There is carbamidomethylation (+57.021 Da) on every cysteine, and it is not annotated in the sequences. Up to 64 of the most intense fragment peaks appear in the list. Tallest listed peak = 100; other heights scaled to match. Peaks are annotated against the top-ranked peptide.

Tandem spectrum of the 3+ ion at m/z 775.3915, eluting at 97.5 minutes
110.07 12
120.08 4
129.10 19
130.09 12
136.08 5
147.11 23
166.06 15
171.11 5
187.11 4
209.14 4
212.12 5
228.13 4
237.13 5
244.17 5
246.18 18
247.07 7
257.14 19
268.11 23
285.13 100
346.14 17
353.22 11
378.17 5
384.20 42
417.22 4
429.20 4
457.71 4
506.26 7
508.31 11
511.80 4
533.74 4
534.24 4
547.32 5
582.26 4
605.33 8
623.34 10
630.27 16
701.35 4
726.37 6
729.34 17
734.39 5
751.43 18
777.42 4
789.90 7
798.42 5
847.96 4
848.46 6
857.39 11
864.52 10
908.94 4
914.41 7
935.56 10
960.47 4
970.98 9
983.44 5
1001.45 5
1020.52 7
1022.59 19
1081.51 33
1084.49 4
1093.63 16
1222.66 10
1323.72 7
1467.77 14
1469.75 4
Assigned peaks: 147.11 = y1 +K | 246.18 = y2 +V | 508.31 = y4 +YV | 623.34 = y5 +D | 751.43 = y6 +K | 864.52 = y7 +I | 935.56 = y8 +A | 1022.59 = y9 +S | 511.80 = y9 2+ | 1093.63 = y10 +A | 547.32 = y10 2+ | 1222.66 = y11 +E | 1323.72 = y12 +T | 1467.77 = y14 +GS | 734.39 = y14 2+ | 798.42 = y15 2+ +Q | 847.96 = y16 2+ +V | 970.98 = y18 2+ +MD | 1020.52 = y19 2+ +V | 726.37 = y20 3+ +H | 285.13 = b2 +FH | 384.20 = b3 +V | 630.27 = b5 +MD | 729.34 = b6 +V | 857.39 = b7 +Q | 429.20 = b7 2+ | 914.41 = b8 +G | 457.71 = b8 2+ | 1001.45 = b9 +S | 908.94 = b17 2+ | 129.10 = y1-H2O | 130.09 = y1-NH3 | 605.33 = y5-H2O | 789.90 = y15-NH3 2+ | 983.44 = b9-H2O | 1084.49 = b10-H2O | 257.14 = a2 | 701.35 = a6 | 209.14 = int HV-CO | 228.13 = int VQ | 237.13 = int HV | 247.07 = int MD | 346.14 = int VMD | 378.17 = int DYV | 506.26 = int KDYV | 110.07 = imm H | 120.08 = imm F | 136.08 = imm Y | 848.46 = y16 2+ 13C
Assignment: FHVMDVQGSTEASAIKDYVVK [firm]
Theoretical neutral mass: 2323.1518 Da
Mass error: +0.4 ppm
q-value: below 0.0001
Protein: Protein disulfide-isomerase A4 (Pdia4, P08003)
Position in protein: 364-384
Protein's organism: Mus musculus
Observed mass: 2323.153 Da

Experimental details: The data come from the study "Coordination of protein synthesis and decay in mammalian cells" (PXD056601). The sample was prepared from Mus musculus. The proteins had been digested by trypsin. Data were collected with HCD fragmentation on Orbitrap Exploris 480.